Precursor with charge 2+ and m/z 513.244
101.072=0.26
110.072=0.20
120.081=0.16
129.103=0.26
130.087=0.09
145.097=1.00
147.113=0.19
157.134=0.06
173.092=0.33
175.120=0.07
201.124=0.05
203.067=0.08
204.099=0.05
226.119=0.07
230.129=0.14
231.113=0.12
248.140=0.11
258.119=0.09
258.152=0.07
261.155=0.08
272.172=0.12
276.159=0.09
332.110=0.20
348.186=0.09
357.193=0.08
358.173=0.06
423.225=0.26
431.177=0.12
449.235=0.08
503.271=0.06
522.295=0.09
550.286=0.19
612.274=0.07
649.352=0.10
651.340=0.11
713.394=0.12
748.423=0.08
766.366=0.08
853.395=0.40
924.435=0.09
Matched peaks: 147.11 = y1 | 276.16 = y2 | 423.23 = y3 | 522.30 = y4 | 651.34 = y5 | 766.37 = y6 | 853.40 = y7 | 924.44 = y8 | 173.09 = b2 | 129.10 = y1-H2O | 130.09 = y1-NH3 | 145.10 = a2 | 203.07 = int. SD | 332.11 = int. SDE | 431.18 = int. SDEV | 120.08 = Imm-F
Best match: TASDEVFEK [almost certain]
Calculated mass: 1024.4713 Da
Cleavages seen: 8 of 8
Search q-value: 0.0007
Precursor neutral mass: 1024.473 Da
Specificity: one end was not made by the enzyme
Order not shown by the fragments: none

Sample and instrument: The digesting enzyme was trypsin. What were the spectra measured on? Q Exactive.